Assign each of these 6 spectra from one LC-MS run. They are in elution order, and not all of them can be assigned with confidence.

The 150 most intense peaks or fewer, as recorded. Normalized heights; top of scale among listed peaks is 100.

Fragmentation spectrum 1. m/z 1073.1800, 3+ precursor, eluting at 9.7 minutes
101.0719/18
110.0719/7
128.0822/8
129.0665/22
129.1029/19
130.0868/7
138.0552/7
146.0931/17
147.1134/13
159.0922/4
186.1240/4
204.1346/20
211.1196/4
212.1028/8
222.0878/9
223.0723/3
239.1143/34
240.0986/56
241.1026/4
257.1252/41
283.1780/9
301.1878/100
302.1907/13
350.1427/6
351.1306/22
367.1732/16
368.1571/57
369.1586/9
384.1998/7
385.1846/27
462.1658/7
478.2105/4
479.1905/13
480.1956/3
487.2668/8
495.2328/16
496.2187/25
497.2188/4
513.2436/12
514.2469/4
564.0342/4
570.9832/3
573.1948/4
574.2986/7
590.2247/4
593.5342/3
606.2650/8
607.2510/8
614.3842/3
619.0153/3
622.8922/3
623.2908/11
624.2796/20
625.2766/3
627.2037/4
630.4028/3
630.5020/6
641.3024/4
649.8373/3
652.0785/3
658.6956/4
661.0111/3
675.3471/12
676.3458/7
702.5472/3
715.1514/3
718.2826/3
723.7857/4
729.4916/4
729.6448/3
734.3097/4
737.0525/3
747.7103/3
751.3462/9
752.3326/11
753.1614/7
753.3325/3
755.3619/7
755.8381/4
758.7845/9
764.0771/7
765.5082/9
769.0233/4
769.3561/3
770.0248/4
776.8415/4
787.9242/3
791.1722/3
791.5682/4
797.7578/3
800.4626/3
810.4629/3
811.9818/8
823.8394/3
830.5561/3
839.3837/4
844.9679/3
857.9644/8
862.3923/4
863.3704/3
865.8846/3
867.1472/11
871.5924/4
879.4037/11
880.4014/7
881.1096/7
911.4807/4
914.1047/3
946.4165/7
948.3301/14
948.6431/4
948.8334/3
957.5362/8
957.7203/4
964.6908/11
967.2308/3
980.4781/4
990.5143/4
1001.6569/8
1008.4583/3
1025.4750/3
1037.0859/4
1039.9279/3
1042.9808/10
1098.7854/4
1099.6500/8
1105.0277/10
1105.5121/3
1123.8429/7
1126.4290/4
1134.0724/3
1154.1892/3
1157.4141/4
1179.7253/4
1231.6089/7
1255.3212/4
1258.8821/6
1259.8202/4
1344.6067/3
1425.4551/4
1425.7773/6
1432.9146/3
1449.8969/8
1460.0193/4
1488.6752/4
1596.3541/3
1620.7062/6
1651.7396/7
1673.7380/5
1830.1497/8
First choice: QQQQQQQQQQQQQQQQQQHVTSWPGK as its M+1 isotope - 0.60
Fragment annotation:
m/z 147.1134: y1
m/z 204.1346: y2
m/z 301.1878: y3
m/z 487.2668: y4
m/z 574.2986: y5
m/z 675.3471: y6
m/z 911.4807: y8
m/z 257.1252: b2
m/z 385.1846: b3
m/z 513.2436: b4
m/z 641.3024: b5
m/z 1025.4750: b8
m/z 129.1029: y1-H2O
m/z 130.0868: y1-NH3
m/z 186.1240: y2-H2O
m/z 283.1780: y3-H2O
m/z 239.1143: b2-H2O
m/z 240.0986: b2-NH3
m/z 367.1732: b3-H2O
m/z 368.1571: b3-NH3
m/z 495.2328: b4-H2O
m/z 496.2187: b4-NH3
m/z 623.2908: b5-H2O
m/z 624.2796: b5-NH3
m/z 751.3462: b6-H2O
m/z 752.3326: b6-NH3
m/z 879.4037: b7-H2O
m/z 1008.4583: b8-NH3
m/z 101.0719: a1
m/z 110.0719: immonium H
m/z 159.0922: immonium W
m/z 241.1026: b2-NH3 isotope
m/z 302.1907: y3 isotope
m/z 369.1586: b3-NH3 isotope
m/z 497.2188: b4-NH3 isotope
m/z 514.2469: b4 isotope
m/z 676.3458: y6 isotope
m/z 753.3325: b6-NH3 isotope
m/z 880.4014: b7-H2O isotope

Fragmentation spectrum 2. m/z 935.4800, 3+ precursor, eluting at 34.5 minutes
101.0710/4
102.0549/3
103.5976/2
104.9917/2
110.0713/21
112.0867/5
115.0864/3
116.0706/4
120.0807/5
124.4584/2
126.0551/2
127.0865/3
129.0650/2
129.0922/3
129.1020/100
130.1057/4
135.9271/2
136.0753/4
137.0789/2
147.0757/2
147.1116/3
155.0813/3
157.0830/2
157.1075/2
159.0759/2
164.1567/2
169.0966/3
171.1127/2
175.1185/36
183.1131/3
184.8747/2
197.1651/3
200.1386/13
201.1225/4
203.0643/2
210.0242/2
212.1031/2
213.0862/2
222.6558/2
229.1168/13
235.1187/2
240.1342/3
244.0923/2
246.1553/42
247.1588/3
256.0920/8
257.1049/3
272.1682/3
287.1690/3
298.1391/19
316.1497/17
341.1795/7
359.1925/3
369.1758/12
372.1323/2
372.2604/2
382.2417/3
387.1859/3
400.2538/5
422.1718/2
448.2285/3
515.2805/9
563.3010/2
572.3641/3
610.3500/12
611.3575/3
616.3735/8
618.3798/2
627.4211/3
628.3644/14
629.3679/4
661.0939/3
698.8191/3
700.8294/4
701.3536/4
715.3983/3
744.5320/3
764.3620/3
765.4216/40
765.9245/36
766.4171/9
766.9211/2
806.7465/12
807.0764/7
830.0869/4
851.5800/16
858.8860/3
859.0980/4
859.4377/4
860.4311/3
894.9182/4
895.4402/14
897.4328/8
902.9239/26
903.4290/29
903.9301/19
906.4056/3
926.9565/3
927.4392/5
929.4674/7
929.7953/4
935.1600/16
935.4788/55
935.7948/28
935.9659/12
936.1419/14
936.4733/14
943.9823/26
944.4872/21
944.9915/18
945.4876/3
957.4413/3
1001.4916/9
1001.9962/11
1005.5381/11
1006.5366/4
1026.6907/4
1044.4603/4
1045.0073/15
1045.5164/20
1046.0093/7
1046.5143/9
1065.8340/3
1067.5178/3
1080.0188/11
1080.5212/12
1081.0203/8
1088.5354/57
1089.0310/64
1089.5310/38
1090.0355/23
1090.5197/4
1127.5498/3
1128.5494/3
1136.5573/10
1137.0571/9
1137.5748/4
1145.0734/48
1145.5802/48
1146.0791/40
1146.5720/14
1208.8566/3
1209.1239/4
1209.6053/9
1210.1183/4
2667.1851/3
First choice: LDSAKLSSDQNDKAASAAREELKEAR as its M+1 isotope - 0.90
Fragment annotation:
m/z 175.1185: y1
m/z 246.1553: y2
m/z 616.3735: y5
m/z 765.4216: y14^2
m/z 943.9823: y17^2
m/z 1001.4916: y18^2
m/z 1045.0073: y19^2
m/z 1088.5354: y20^2
m/z 1145.0734: y21^2
m/z 1209.1239: y22^2
m/z 229.1168: b2
m/z 316.1497: b3
m/z 387.1859: b4
m/z 515.2805: b5
m/z 628.3644: b6
m/z 715.3983: b7
m/z 157.1075: y1-H2O
m/z 1080.0188: y20-NH3^2
m/z 1136.5573: y21-NH3^2
m/z 298.1391: b3-H2O
m/z 369.1758: b4-H2O
m/z 610.3500: b6-H2O
m/z 764.3620: b15-NH3^2
m/z 201.1225: a2
m/z 359.1925: a4
m/z 929.4674: precursor-NH3^3
m/z 159.0759: int(SA)
m/z 200.1386: int(AK)
m/z 203.0643: int(DS)
m/z 244.0923: int(DQ)
m/z 287.1690: int(SAK)
m/z 400.2538: int(SAKL)
m/z 101.0710: immonium Q
m/z 102.0549: immonium E
m/z 112.0867: immonium R-NH3
m/z 247.1588: y2 isotope
m/z 611.3575: b6-H2O isotope
m/z 629.3679: b6 isotope
m/z 765.9245: y14^2 isotope
m/z 929.7953: precursor-NH3^3 isotope
m/z 944.4872: y17^2 isotope
m/z 944.9915: y17^2 2nd isotope
m/z 945.4876: y17^2 3rd isotope
m/z 1001.9962: y18^2 isotope
m/z 1045.5164: y19^2 isotope
m/z 1046.0093: y19^2 2nd isotope
m/z 1046.5143: y19^2 3rd isotope
m/z 1080.5212: y20-NH3^2 isotope
m/z 1081.0203: y20-NH3^2 2nd isotope
m/z 1089.0310: y20^2 isotope
m/z 1089.5310: y20^2 2nd isotope
m/z 1090.0355: y20^2 3rd isotope
m/z 1137.0571: y21-NH3^2 isotope
m/z 1145.5802: y21^2 isotope
m/z 1146.0791: y21^2 2nd isotope
m/z 1146.5720: y21^2 3rd isotope

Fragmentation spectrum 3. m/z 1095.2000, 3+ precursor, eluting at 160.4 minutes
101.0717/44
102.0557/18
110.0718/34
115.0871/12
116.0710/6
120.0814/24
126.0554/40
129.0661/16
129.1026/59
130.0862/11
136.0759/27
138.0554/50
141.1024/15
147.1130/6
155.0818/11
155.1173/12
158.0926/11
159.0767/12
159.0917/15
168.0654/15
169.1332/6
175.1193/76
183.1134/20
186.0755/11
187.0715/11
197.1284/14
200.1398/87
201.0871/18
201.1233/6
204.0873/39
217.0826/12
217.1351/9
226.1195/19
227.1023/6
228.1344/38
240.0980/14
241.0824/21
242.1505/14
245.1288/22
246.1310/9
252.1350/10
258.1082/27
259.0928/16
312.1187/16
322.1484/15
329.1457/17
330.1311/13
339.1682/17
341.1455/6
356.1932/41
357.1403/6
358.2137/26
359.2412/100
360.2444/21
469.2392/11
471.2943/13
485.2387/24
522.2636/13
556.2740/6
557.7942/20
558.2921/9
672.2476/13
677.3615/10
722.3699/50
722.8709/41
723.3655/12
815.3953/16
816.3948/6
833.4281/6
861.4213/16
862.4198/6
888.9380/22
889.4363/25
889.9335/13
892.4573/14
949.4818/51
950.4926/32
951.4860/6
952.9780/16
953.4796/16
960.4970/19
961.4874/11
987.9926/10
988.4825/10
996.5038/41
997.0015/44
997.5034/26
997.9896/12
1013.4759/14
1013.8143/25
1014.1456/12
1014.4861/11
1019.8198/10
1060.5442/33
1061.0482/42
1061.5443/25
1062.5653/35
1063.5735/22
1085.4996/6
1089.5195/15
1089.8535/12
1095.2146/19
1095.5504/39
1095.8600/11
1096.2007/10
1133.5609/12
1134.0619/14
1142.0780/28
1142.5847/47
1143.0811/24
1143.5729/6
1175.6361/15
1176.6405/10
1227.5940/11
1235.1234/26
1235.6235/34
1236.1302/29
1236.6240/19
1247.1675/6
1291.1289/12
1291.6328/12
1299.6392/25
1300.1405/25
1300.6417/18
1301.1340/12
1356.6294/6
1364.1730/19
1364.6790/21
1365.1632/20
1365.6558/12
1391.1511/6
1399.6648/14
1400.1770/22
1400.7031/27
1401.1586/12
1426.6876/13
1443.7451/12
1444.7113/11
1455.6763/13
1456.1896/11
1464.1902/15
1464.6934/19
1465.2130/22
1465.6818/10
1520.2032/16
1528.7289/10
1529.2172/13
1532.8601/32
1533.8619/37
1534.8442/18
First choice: NLQEAEEWYKSKFADLSEAANRNNDALR as its M+1 isotope - 0.90
Fragment annotation:
m/z 175.1193: y1
m/z 359.2412: y3
m/z 522.2636: y9^2
m/z 557.7942: y10^2
m/z 1443.7451: y13
m/z 722.3699: y13^2
m/z 815.3953: y15^2
m/z 888.9380: y16^2
m/z 952.9780: y17^2
m/z 996.5038: y18^2
m/z 1060.5442: y19^2
m/z 1142.0780: y20^2
m/z 1235.1234: y21^2
m/z 1299.6392: y22^2
m/z 1364.1730: y23^2
m/z 1399.6648: y24^2
m/z 1464.1902: y25^2
m/z 228.1344: b2
m/z 356.1932: b3
m/z 485.2387: b4
m/z 556.2740: b5
m/z 1291.1289: b22^2
m/z 158.0926: y1-NH3
m/z 1426.6876: y13-NH3
m/z 987.9926: y18-NH3^2
m/z 1133.5609: y20-NH3^2
m/z 1391.1511: y24-NH3^2
m/z 1455.6763: y25-NH3^2
m/z 339.1682: b3-NH3
m/z 200.1398: a2
m/z 159.0767: int(AD-CO)
m/z 183.1134: int(LS-H2O)
m/z 187.0715: int(AD)
m/z 201.0871: int(EA)
m/z 201.1233: int(LS)
m/z 217.0826: int(SE)
m/z 240.0980: int(QE-H2O)
m/z 241.0824: int(EE-H2O)
m/z 242.1505: int(LQ)
m/z 258.1082: int(QE)
m/z 259.0928: int(EE)
m/z 312.1187: int(EAE-H2O)
m/z 329.1457: int(QEA)
m/z 330.1311: int(EAE)
m/z 101.0717: immonium Q
m/z 102.0557: immonium E
m/z 120.0814: immonium F
m/z 136.0759: immonium Y
m/z 159.0917: immonium W
m/z 360.2444: y3 isotope
m/z 558.2921: y10^2 isotope
m/z 722.8709: y13^2 isotope
m/z 889.4363: y16^2 isotope
m/z 889.9335: y16^2 2nd isotope
m/z 953.4796: y17^2 isotope
m/z 997.0015: y18^2 isotope
m/z 997.5034: y18^2 2nd isotope
m/z 1061.0482: y19^2 isotope
m/z 1061.5443: y19^2 2nd isotope
m/z 1134.0619: y20-NH3^2 isotope
m/z 1142.5847: y20^2 isotope
m/z 1143.0811: y20^2 2nd isotope
m/z 1143.5729: y20^2 3rd isotope
m/z 1235.6235: y21^2 isotope
m/z 1236.1302: y21^2 2nd isotope
m/z 1236.6240: y21^2 3rd isotope
m/z 1291.6328: b22^2 isotope
m/z 1300.1405: y22^2 isotope
m/z 1300.6417: y22^2 2nd isotope
m/z 1301.1340: y22^2 3rd isotope
m/z 1364.6790: y23^2 isotope
m/z 1400.1770: y24^2 isotope
m/z 1456.1896: y25-NH3^2 isotope
m/z 1464.6934: y25^2 isotope

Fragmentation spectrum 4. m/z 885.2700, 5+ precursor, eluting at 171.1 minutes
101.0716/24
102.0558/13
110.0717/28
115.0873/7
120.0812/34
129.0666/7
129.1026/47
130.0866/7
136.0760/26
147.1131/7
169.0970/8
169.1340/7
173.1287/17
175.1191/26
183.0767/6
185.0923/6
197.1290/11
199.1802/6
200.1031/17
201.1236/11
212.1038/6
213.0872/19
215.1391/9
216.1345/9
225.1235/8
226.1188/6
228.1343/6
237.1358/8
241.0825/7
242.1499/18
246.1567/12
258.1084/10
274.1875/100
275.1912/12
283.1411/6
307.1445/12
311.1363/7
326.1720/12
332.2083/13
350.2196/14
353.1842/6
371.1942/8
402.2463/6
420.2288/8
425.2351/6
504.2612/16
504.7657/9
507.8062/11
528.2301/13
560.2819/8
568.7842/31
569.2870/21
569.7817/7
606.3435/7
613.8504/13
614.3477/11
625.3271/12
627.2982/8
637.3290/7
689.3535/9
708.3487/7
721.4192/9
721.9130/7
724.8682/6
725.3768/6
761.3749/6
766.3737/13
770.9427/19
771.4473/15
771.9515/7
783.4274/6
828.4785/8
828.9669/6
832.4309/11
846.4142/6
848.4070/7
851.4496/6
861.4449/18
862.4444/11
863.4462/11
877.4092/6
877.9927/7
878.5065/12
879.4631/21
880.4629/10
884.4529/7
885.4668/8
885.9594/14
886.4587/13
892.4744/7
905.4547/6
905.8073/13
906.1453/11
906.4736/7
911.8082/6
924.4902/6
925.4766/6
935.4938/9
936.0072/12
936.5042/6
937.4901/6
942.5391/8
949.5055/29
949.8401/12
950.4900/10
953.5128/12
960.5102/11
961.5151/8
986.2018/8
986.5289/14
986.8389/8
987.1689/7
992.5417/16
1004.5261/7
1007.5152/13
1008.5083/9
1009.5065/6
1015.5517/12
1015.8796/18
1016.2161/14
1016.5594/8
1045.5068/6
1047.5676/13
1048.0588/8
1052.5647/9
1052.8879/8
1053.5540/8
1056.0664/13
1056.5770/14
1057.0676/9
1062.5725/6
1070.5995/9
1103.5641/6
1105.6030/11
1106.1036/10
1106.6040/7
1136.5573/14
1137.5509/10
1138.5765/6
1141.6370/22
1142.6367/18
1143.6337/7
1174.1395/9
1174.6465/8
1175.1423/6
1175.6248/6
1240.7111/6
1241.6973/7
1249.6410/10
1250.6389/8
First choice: KLHEEEIQELQAQIQEQHVQIDVDVSKPDLTAALRDVR as its M+1 isotope - 0.90
Fragment annotation:
m/z 175.1191: y1
m/z 274.1875: y2
m/z 507.8062: y9^2
m/z 613.8504: y11^2
m/z 770.9427: y14^2
m/z 877.9927: y16^2
m/z 935.4938: y17^2
m/z 1056.0664: y19^2
m/z 1105.6030: y20^2
m/z 1174.1395: y21^2
m/z 1015.5517: y27^3
m/z 637.3290: b5
m/z 766.3737: b6
m/z 879.4631: b7
m/z 1007.5152: b8
m/z 504.2612: b8^2
m/z 1136.5573: b9
m/z 568.7842: b9^2
m/z 1249.6410: b10
m/z 625.3271: b10^2
m/z 689.3535: b11^2
m/z 724.8682: b12^2
m/z 851.4496: b21^3
m/z 1047.5676: y19-NH3^2
m/z 861.4449: b7-H2O
m/z 326.1720: int(PDL)
m/z 353.1842: int(EIQ-H2O)
m/z 371.1942: int(EIQ)
m/z 101.0716: immonium Q
m/z 102.0558: immonium E
m/z 110.0717: immonium H
m/z 275.1912: y2 isotope
m/z 504.7657: b8^2 isotope
m/z 569.2870: b9^2 isotope
m/z 614.3477: y11^2 isotope
m/z 771.4473: y14^2 isotope
m/z 771.9515: y14^2 2nd isotope
m/z 862.4444: b7-H2O isotope
m/z 863.4462: b7-H2O 2nd isotope
m/z 880.4629: b7 isotope
m/z 1015.8796: y27^3 isotope
m/z 1016.2161: y27^3 2nd isotope
m/z 1016.5594: y27^3 3rd isotope
m/z 1056.5770: y19^2 isotope
m/z 1106.1036: y20^2 isotope
m/z 1106.6040: y20^2 2nd isotope
m/z 1137.5509: b9 isotope
m/z 1174.6465: y21^2 isotope
m/z 1175.1423: y21^2 2nd isotope
m/z 1250.6389: b10 isotope

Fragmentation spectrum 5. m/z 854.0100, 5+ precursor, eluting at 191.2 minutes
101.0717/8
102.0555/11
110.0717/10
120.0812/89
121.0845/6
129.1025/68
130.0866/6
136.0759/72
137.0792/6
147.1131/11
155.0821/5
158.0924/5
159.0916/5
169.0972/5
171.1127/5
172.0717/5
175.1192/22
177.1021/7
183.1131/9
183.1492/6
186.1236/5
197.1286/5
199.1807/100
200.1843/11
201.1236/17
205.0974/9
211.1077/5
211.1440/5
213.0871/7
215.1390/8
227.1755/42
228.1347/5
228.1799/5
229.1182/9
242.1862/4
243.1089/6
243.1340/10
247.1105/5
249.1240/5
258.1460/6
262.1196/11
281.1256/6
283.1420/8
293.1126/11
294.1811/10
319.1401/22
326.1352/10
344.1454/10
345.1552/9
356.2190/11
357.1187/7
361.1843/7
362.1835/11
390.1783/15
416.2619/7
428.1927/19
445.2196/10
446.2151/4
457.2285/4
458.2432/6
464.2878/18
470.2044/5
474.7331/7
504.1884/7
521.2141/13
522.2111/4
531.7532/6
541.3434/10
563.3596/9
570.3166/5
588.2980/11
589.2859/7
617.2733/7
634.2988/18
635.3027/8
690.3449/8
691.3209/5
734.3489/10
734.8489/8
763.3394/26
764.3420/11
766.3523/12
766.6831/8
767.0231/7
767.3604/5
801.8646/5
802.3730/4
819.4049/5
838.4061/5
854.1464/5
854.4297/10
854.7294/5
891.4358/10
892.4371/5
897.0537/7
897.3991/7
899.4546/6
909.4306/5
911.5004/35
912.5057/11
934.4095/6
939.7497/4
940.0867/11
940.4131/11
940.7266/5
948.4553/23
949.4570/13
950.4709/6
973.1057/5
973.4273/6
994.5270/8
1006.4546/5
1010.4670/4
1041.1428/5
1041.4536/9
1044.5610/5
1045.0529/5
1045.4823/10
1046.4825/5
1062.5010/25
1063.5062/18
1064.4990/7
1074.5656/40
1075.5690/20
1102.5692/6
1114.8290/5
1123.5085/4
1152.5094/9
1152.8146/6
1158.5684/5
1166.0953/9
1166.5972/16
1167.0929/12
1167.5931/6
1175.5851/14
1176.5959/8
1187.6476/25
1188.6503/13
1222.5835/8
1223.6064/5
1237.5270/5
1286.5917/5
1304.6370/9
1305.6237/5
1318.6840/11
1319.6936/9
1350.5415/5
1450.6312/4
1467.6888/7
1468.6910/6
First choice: LLEVDLKNGYGFVEFEDSRDADDAVYELNGKELC[Carbamidomethyl]GER as its M+1 isotope - 0.75 / LLEVDLKN[Deamidated]GYGFVEFEDSRDADDAVYELNGKELC[Carbamidomethyl]GER - 0.10
Either deamidation, or the instrument picked a heavier isotope.
Fragment annotation, taking the likeliest candidate:
m/z 175.1192: y1
m/z 361.1843: y3
m/z 521.2141: y4
m/z 634.2988: y5
m/z 763.3394: y6
m/z 891.4358: y7
m/z 948.4553: y8
m/z 474.7331: y8^2
m/z 1062.5010: y9
m/z 531.7532: y9^2
m/z 1175.5851: y10
m/z 588.2980: y10^2
m/z 1304.6370: y11
m/z 1467.6888: y12
m/z 734.3489: y12^2
m/z 819.4049: y14^2
m/z 766.3523: y20^3
m/z 939.7497: y24^3
m/z 227.1755: b2
m/z 356.2190: b3
m/z 570.3166: b5
m/z 838.4061: b22^3
m/z 158.0924: y1-NH3
m/z 504.1884: y4-NH3
m/z 617.2733: y5-NH3
m/z 1045.4823: y9-NH3
m/z 1158.5684: y10-NH3
m/z 199.1807: a2
m/z 171.1127: int(AV)
m/z 172.0717: int(NG)
m/z 177.1021: int(GF-CO)
m/z 186.1236: int(GK)
m/z 201.1236: int(EV-CO)
m/z 205.0974: int(GF)
m/z 211.1077: int(EV-H2O)
m/z 215.1390: int(LE-CO)
m/z 228.1347: int(LN)
m/z 229.1182: int(EV)
m/z 242.1862: int(LK)
m/z 243.1340: int(LE)
m/z 258.1460: int(KE)
m/z 293.1126: int(YE)
m/z 326.1352: int(EVD-H2O)
m/z 344.1454: int(EVD)
m/z 457.2285: int(LEVD)
m/z 102.0555: immonium E
m/z 120.0812: immonium F
m/z 136.0759: immonium Y
m/z 121.0845: immonium F isotope
m/z 137.0792: immonium Y isotope
m/z 200.1843: a2 isotope
m/z 228.1799: b2 isotope
m/z 635.3027: y5 isotope
m/z 734.8489: y12^2 isotope
m/z 764.3420: y6 isotope
m/z 766.6831: y20^3 isotope
m/z 767.0231: y20^3 2nd isotope
m/z 767.3604: y20^3 3rd isotope
m/z 892.4371: y7 isotope
m/z 940.0867: y24^3 isotope
m/z 940.4131: y24^3 2nd isotope
m/z 949.4570: y8 isotope
m/z 1046.4825: y9-NH3 isotope
m/z 1063.5062: y9 isotope
m/z 1176.5959: y10 isotope
m/z 1468.6910: y12 isotope

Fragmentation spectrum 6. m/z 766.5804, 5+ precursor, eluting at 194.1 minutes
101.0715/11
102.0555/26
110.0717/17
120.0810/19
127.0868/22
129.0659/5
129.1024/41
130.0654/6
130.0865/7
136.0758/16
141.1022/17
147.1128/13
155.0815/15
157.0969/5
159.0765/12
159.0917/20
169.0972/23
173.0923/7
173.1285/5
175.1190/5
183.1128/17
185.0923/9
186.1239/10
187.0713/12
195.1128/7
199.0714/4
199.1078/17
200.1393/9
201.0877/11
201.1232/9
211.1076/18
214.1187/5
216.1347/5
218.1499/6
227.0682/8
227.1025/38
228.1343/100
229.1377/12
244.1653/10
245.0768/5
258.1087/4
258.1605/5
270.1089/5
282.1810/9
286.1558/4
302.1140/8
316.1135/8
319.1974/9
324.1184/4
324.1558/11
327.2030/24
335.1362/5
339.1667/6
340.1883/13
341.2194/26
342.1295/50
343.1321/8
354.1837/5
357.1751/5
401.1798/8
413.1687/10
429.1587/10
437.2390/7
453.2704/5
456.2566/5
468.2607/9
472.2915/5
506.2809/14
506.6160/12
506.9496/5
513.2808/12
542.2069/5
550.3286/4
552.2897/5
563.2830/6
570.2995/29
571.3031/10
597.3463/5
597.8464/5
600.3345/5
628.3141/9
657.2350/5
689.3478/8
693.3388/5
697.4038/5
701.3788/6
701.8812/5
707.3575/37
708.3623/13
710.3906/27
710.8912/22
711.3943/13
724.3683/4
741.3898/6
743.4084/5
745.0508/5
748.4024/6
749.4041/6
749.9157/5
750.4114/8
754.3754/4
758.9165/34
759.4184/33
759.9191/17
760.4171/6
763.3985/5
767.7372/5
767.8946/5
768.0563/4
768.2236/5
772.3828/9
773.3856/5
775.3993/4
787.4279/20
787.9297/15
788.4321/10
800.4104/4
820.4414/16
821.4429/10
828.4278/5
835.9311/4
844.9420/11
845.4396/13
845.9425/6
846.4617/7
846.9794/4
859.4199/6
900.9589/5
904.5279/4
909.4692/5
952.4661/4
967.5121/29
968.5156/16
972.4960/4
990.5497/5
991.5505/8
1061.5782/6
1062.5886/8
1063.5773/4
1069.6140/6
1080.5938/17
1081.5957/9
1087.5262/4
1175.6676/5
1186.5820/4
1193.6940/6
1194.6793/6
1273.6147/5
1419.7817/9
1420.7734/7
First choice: LNVWDLSKIGEEQSPEDAEDGPPELLFIHGGHTAK - 0.99
Fragment annotation:
m/z 147.1128: y1
m/z 218.1499: y2
m/z 319.1974: y3
m/z 456.2566: y4
m/z 570.2995: y6
m/z 707.3575: y7
m/z 354.1837: y7^2
m/z 820.4414: y8
m/z 967.5121: y9
m/z 1080.5938: y10
m/z 597.3463: y11^2
m/z 1419.7817: y13
m/z 710.3906: y13^2
m/z 758.9165: y14^2
m/z 506.2809: y14^3
m/z 787.4279: y15^2
m/z 844.9420: y16^2
m/z 909.4692: y17^2
m/z 228.1343: b2
m/z 327.2030: b3
m/z 513.2808: b4
m/z 628.3141: b5
m/z 741.3898: b6
m/z 828.4278: b7
m/z 1069.6140: b9
m/z 800.4104: b14^2
m/z 129.1024: y1-H2O
m/z 130.0865: y1-NH3
m/z 201.1232: y2-NH3
m/z 552.2897: y6-H2O
m/z 689.3478: y7-H2O
m/z 1062.5886: y10-H2O
m/z 1063.5773: y10-NH3
m/z 1175.6676: y11-H2O
m/z 701.3788: y13-H2O^2
m/z 749.9157: y14-H2O^2
m/z 750.4114: y14-NH3^2
m/z 835.9311: y16-H2O^2
m/z 211.1076: b2-NH3
m/z 724.3683: b6-NH3
m/z 200.1393: a2
m/z 127.0868: int(GP-CO)
m/z 155.0815: int(GP)
m/z 157.0969: int(SP-CO)
m/z 159.0765: int(GE-CO)
m/z 173.0923: int(TA)
m/z 185.0923: int(SP)
m/z 186.1239: int(NV-CO)
m/z 187.0713: int(GE)
m/z 195.1128: int(PP)
m/z 199.1078: int(PE-CO)
m/z 201.0877: int(AE)
m/z 214.1187: int(NV)
m/z 216.1347: int(SK)
m/z 227.0682: int(ED-H2O)
m/z 227.1025: int(PE)
m/z 245.0768: int(ED)
m/z 258.1087: int(EQ)
m/z 258.1605: int(VW-CO)
m/z 270.1089: int(DGP)
m/z 286.1558: int(VW)
m/z 302.1140: int(WD)
m/z 316.1135: int(GEE)
m/z 324.1184: int(PED-H2O)
m/z 324.1558: int(PPE)
m/z 340.1883: int(PEL)
m/z 342.1295: int(PED)
m/z 401.1798: int(VWD)
m/z 413.1687: int(PEDA)
m/z 429.1587: int(SPED)
m/z 437.2390: int(PPEL)
m/z 453.2704: int(PELL)
m/z 542.2069: int(PEDAE)
m/z 657.2350: int(PEDAED)
m/z 101.0715: immonium Q
m/z 102.0555: immonium E
m/z 110.0717: immonium H
m/z 120.0810: immonium F
m/z 159.0917: immonium W
m/z 229.1377: b2 isotope
m/z 343.1321: int(PED) isotope
m/z 506.6160: y14^3 isotope
m/z 506.9496: y14^3 2nd isotope
m/z 571.3031: y6 isotope
m/z 597.8464: y11^2 isotope
m/z 701.8812: y13-H2O^2 isotope
m/z 708.3623: y7 isotope
m/z 710.8912: y13^2 isotope
m/z 711.3943: y13^2 2nd isotope
m/z 759.4184: y14^2 isotope
m/z 759.9191: y14^2 2nd isotope
m/z 760.4171: y14^2 3rd isotope
m/z 787.9297: y15^2 isotope
m/z 788.4321: y15^2 2nd isotope
m/z 821.4429: y8 isotope
m/z 845.4396: y16^2 isotope
m/z 845.9425: y16^2 2nd isotope
m/z 968.5156: y9 isotope
m/z 1081.5957: y10 isotope
m/z 1420.7734: y13 isotope

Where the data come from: Sample origin: Homo sapiens. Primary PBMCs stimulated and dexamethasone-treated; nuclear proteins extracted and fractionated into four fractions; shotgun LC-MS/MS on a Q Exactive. Sample details: material: peripheral blood mononuclear cells; treatment: inflammatory stimulation plus dexamethasone; extract: nuclear proteins; method: Q Exactive LC-MS/MS. Enzyme used for proteolysis: trypsin. Fragmentation technique: HCD.